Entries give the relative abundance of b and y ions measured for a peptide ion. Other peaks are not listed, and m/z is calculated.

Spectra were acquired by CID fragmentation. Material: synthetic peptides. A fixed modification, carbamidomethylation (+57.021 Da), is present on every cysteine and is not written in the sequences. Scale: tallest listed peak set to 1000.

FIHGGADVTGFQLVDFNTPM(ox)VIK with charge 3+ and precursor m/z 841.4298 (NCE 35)
260.197 : 40 y2
359.265 : 20 y3
398.219 : 20 b3
478.235 : 10 b10^2
506.301 : 20 y4
540.773 : 20 y9^2
551.769 : 30 b11^2
583.299 : 20 b6
590.308 : 30 y10^2
603.353 : 490 y5
615.799 : 220 b12^2
646.850 : 20 y11^2
672.341 : 560 b13^2
698.326 : 30 b7
704.401 : 240 y6
721.875 : 640 b14^2
779.388 : 640 b15^2
784.413 : 10 y13^2
797.394 : 70 b8
812.924 : 20 y14^2
818.444 : 280 y7
852.923 : 140 b16^2
863.448 : 20 y15^2
898.442 : 40 b9
909.944 : 310 b17^2
955.463 : 40 b10
960.468 : 680 b18^2
965.512 : 230 y8
970.495 : 20 y17^2
1063.035 : 150 y20^2
1080.539 : 550 y9
1082.512 : 180 b20^2
1102.532 : 50 b11
1132.046 : 450 b21^2
1179.608 : 720 y10
1188.588 : 1000 b22^2
1230.590 : 80 b12
1292.692 : 40 y11
1343.674 : 50 b13
1420.750 : 10 y12
1442.743 : 30 b14
1557.770 : 20 b15

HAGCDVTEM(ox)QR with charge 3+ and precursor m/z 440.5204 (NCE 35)
175.119 : 24 y1
213.581 : 12 b4^2
225.610 : 24 y3^2
271.095 : 71 b5^2
290.131 : 71 y4^2
303.178 : 119 y2
320.629 : 810 b6^2
340.655 : 964 y5^2
371.153 : 738 b7^2
390.189 : 60 y6^2
426.155 : 24 b4
450.213 : 322 y3
509.192 : 143 b9^2
541.182 : 476 b5
573.221 : 95 b10^2
579.255 : 440 y4
640.251 : 524 b6
680.303 : 1000 y5
741.298 : 60 b7

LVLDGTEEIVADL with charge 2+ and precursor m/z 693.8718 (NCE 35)
213.160 : 42 b2
247.129 : 333 y2
318.166 : 292 y3
326.244 : 125 b3
417.234 : 417 y4
441.271 : 42 b4
498.292 : 83 b5
530.318 : 167 y5
599.340 : 250 b6
659.361 : 333 y6
728.383 : 125 b7
788.404 : 167 y7
857.425 : 250 b8
889.451 : 83 y8
946.473 : 83 y9
970.509 : 1000 b9
1061.500 : 208 y10
1069.578 : 917 b10
1140.615 : 791 b11
1255.642 : 667 b12

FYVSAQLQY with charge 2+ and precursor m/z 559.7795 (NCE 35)
182.081 : 180 y1
310.140 : 40 y2
311.139 : 70 b2
410.207 : 50 b3
497.239 : 60 b4
551.282 : 1000 y4
622.320 : 10 y5
808.420 : 180 y7
809.419 : 110 b7
937.478 : 510 b8

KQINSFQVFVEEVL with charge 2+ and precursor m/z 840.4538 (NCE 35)
360.213 : 10 y3
370.245 : 20 b3
484.288 : 20 b4
489.255 : 50 y4
571.320 : 30 b5
588.324 : 50 y5
596.330 : 50 b10^2
660.851 : 150 b11^2
718.388 : 250 b6
725.372 : 910 b12^2
735.392 : 140 y6
774.906 : 1000 b13^2
846.447 : 40 b7
945.515 : 400 b8
962.519 : 50 y8
1092.584 : 190 b9
1109.588 : 20 y9
1191.652 : 310 b10
1310.663 : 20 y11
1320.695 : 80 b11
1449.737 : 50 b12

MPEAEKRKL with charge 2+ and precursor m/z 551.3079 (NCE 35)
229.101 : 20 b2
260.197 : 20 y2
358.143 : 90 b3
372.740 : 20 y6^2
416.298 : 40 y3
429.180 : 90 b4
437.261 : 80 y7^2
485.761 : 1000 b8^2
544.393 : 100 y4
558.223 : 10 b5
673.436 : 60 y5
686.318 : 10 b6
744.473 : 140 y6
842.419 : 30 b7
873.515 : 90 y7
970.568 : 60 y8

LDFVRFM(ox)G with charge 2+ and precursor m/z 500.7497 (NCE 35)
223.075 : 40 y2
229.118 : 410 b2
370.143 : 190 y3
376.187 : 190 b3
386.694 : 540 y6^2
389.716 : 30 b6^2
444.208 : 40 y7^2
463.234 : 560 b7^2
475.255 : 110 b4
526.244 : 470 y4
625.313 : 390 y5
631.356 : 210 b5
772.381 : 1000 y6
778.425 : 90 b6
887.408 : 120 y7

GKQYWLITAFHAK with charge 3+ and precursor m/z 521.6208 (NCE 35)
186.124 : 60 b2
218.150 : 20 y2
287.161 : 30 y5^2
332.166 : 30 b5^2
337.685 : 160 y6^2
355.209 : 40 y3
388.708 : 140 b6^2
394.227 : 140 y7^2
445.250 : 180 b7^2
450.769 : 50 y8^2
477.246 : 50 b4
495.774 : 140 b8^2
502.277 : 510 y4
531.293 : 10 b9^2
543.808 : 30 y9^2
573.314 : 330 y5
604.827 : 10 b10^2
625.340 : 40 y10^2
663.325 : 120 b5
673.356 : 80 b11^2
674.362 : 1000 y6
689.369 : 140 y11^2
708.875 : 90 b12^2
753.417 : 20 y12^2
776.409 : 370 b6
787.446 : 270 y7
889.493 : 110 b7
900.530 : 30 y8

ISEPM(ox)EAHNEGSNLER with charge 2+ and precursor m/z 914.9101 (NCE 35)
531.289 : 32 y4
618.321 : 32 y5
675.342 : 159 y6
703.297 : 16 b6
750.331 : 1000 y13^2
774.334 : 127 b7
804.385 : 95 y7
814.852 : 79 y14^2
858.368 : 63 y15^2
918.428 : 32 y8
1025.436 : 48 b9
1055.486 : 317 y9
1126.524 : 190 y10
1154.478 : 79 b10
1255.566 : 63 y11
1499.654 : 32 y13
1654.701 : 32 b15

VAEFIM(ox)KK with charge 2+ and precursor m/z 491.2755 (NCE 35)
147.113 : 30 y1
171.113 : 220 b2
275.208 : 40 y2
300.155 : 120 b3
341.701 : 30 y5^2
406.223 : 490 y6^2
418.223 : 10 b7^2
422.243 : 200 y3
441.741 : 1000 y7^2
447.224 : 190 b4
535.327 : 220 y4
560.308 : 40 b5
682.396 : 440 y5
707.343 : 40 b6
811.438 : 500 y6
835.438 : 40 b7
882.475 : 90 y7

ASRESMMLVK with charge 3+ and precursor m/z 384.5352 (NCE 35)
147.113 : 90 y1
159.076 : 30 b2
180.136 : 30 y3^2
222.614 : 20 b4^2
246.181 : 340 y2
266.130 : 70 b5^2
311.177 : 110 y5^2
315.178 : 50 b3
331.650 : 230 b6^2
354.693 : 30 y6^2
359.265 : 960 y3
397.170 : 80 b7^2
444.220 : 110 b4
453.712 : 100 b8^2
490.306 : 1000 y4
497.265 : 180 y8^2
503.246 : 60 b9^2
531.252 : 170 b5
540.781 : 580 y9^2
621.346 : 110 y5
662.293 : 200 b6
708.378 : 20 y6
793.333 : 40 b7
906.417 : 20 b8

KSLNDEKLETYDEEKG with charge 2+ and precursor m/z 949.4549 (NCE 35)
329.218 : 10 b3
333.177 : 50 y3
443.261 : 10 b4
462.219 : 130 y4
485.704 : 10 y8^2
542.246 : 30 y9^2
558.288 : 250 b5
577.246 : 110 y5
579.804 : 10 b10^2
661.335 : 10 b11^2
670.814 : 40 y11^2
687.331 : 110 b6
718.849 : 110 b12^2
728.328 : 40 y12^2
740.310 : 120 y6
783.370 : 80 b13^2
785.349 : 30 y13^2
815.426 : 200 b7
841.357 : 380 y7
847.891 : 310 b14^2
885.407 : 760 y15^2
911.939 : 1000 b15^2
928.510 : 140 b8
970.400 : 150 y8
1057.552 : 290 b9
1083.484 : 210 y9
1158.600 : 130 b10
1211.579 : 160 y10
1321.663 : 130 b11
1340.622 : 290 y11
1436.690 : 250 b12
1455.649 : 60 y12
1565.733 : 130 b13
1569.692 : 40 y13
1682.776 : 20 y14
1694.776 : 110 b14
1769.808 : 10 y15